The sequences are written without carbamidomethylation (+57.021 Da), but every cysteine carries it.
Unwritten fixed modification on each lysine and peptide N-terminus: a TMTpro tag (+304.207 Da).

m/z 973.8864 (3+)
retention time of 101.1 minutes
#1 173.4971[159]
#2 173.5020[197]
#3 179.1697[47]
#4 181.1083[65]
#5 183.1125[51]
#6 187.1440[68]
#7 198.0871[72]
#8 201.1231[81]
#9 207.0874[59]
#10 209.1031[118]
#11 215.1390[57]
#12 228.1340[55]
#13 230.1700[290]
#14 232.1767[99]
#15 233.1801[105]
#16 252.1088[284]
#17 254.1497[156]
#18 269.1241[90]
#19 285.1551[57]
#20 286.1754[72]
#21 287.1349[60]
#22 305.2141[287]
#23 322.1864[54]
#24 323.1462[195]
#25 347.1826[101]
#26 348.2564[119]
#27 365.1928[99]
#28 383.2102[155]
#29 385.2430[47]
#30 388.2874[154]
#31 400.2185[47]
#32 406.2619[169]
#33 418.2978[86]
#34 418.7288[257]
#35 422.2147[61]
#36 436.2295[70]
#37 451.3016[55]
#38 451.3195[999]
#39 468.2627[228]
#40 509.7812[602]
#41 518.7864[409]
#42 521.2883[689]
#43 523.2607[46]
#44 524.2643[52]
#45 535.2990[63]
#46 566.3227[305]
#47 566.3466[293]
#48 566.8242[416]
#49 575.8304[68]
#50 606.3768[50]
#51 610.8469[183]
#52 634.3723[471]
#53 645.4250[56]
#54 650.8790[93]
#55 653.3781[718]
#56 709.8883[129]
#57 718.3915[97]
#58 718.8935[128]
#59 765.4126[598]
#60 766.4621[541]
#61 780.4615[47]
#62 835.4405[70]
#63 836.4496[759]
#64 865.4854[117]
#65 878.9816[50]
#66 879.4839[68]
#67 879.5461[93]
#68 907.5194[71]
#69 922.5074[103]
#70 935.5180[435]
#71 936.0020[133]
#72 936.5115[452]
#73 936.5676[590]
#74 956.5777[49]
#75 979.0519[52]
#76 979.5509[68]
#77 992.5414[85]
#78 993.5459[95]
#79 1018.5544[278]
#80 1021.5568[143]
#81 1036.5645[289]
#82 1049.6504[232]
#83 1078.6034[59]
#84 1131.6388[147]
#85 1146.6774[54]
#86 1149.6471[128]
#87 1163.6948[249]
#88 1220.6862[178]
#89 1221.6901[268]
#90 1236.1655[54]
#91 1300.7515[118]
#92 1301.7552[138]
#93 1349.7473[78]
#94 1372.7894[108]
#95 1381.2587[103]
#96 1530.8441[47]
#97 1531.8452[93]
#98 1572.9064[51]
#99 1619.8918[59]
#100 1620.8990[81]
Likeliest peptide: TDLMAVTLAQSLAHNIGIISDK
How sure: high
Matched intensity: 62%; Observed mass: 2918.637 Da; Order not fixed by the main ion series: Q10-A13
Fragment ions:
m/z 451.3195: y(1) +K
m/z 566.3466: y(2) +D
m/z 653.3781: y(3) +S
m/z 766.4621: y(4) +I
m/z 879.5461: y(5) +I
m/z 936.5676: y(6) +G
m/z 1049.6504: y(7) +I
m/z 1163.6948: y(8) +N
m/z 1300.7515: y(9) +H
m/z 650.8790: y(9)++
m/z 406.2619: b(1) +T
m/z 521.2883: b(2) +D
m/z 634.3723: b(3) +L
m/z 765.4126: b(4) +M
m/z 836.4496: b(5) +A
m/z 935.5180: b(6) +V
m/z 1036.5645: b(7) +T
m/z 1149.6471: b(8) +L
m/z 1220.6862: b(9) +A
m/z 1619.8918: b(13)
m/z 878.9816: b(14)++ +H
m/z 936.0020: b(15)++ +N
m/z 992.5414: b(16)++ +I
m/z 1146.6774: y(8)-NH3
m/z 1018.5544: b(7)-H2O
m/z 1131.6388: b(8)-H2O
m/z 1530.8441: b(12)-H2O
m/z 1531.8452: b(12)-NH3
m/z 606.3768: a(3)
m/z 907.5194: a(6)
m/z 181.1083: internal-AH-CO
m/z 183.1125: internal-VT-H2O
m/z 187.1440: internal-TL-CO
m/z 201.1231: internal-VT
m/z 209.1031: internal-AH
m/z 215.1390: internal-TL
m/z 228.1340: internal-NI
m/z 252.1088: internal-HN
m/z 269.1241: internal-AQS-H2O
m/z 285.1551: internal-NIG
m/z 286.1754: internal-TLA
m/z 287.1349: internal-AQS
m/z 322.1864: internal-LAH
m/z 323.1462: internal-AHN
m/z 365.1928: internal-HNI
m/z 385.2430: internal-AVTL
m/z 400.2185: internal-LAQS
m/z 422.2147: internal-HNIG
m/z 436.2295: internal-LAHN
m/z 305.2141: cleaved tag
m/z 879.4839: b(14)++ isotope
m/z 1301.7552: y(9) isotope
m/z 1620.8990: b(13) isotope

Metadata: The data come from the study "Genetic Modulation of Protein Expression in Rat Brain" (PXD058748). The biological material was derived from Rattus norvegicus. Experimental condition: material: whole brain. The sample was digested using trypsin. How were the spectra acquired? On Orbitrap Fusion, using HCD.